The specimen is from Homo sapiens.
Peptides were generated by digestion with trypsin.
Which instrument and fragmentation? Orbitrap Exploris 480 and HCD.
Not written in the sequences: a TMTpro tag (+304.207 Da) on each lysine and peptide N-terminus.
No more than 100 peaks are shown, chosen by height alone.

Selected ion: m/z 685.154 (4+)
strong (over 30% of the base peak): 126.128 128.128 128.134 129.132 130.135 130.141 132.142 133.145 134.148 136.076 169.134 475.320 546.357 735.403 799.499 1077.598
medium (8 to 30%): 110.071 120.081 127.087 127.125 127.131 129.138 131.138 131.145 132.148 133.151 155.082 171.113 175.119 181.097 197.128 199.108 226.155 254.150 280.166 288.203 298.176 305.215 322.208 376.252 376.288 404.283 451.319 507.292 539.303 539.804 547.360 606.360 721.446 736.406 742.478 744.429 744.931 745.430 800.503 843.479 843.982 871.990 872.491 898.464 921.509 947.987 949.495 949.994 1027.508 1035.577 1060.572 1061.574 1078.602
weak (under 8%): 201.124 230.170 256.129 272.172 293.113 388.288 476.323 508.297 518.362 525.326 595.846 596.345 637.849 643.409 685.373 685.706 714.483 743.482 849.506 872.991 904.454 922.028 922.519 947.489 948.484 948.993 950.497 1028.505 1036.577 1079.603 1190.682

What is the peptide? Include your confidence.
VAAPVGPVGPTPTVLPMGAPVPRPR (0.99)

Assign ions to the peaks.
mz,ion
126.128,tag reporter
127.087,internal GP-CO
127.125,tag reporter
127.131,tag reporter
128.128,tag reporter
128.134,tag reporter
129.132,tag reporter
129.138,tag reporter
130.135,tag reporter
130.141,tag reporter
131.138,tag reporter
131.145,tag reporter
132.142,tag reporter
132.148,tag reporter
133.145,tag reporter
133.151,tag reporter
134.148,tag reporter
155.082,internal GP
169.134,internal PV-CO
171.113,internal PT-CO
175.119,y1
181.097,internal PT-H2O
197.128,internal PV
199.108,internal PT
201.124,internal TV
254.150,internal PVG
256.129,internal GPT
272.172,y2
280.166,internal PTV-H2O
298.176,internal PTV
305.215,tag ion
376.288,a1
404.283,b1
475.320,b2
476.323,b2 13C
507.292,internal PVGPVG
508.297,internal PVGPVG 13C
518.362,a3
525.326,y4
539.303,y10²⁺
539.804,y10²⁺ 13C
546.357,b3
547.360,b3 13C
595.846,y11²⁺
596.345,y11²⁺ 13C
643.409,b4
714.483,a5
721.446,y6
742.478,b5
743.482,b5 13C
744.429,y14²⁺
744.931,y14²⁺ 13C
745.430,y14²⁺ 13C2
799.499,b6
800.503,b6 13C
843.479,y16²⁺
843.982,y16²⁺ 13C
849.506,y8
871.990,y17²⁺
872.491,y17²⁺ 13C
872.991,y17²⁺ 13C2
1060.572,y10-NH3
1061.574,y10-NH3 13C
1077.598,y10
1078.602,y10 13C
1079.603,y10 13C2
1190.682,y11

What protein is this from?
Splicing factor 3B subunit 2 (SF3B2, Q13435), residues 223 to 247.

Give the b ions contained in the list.
b1, b2, b3, b4, b5 and b6.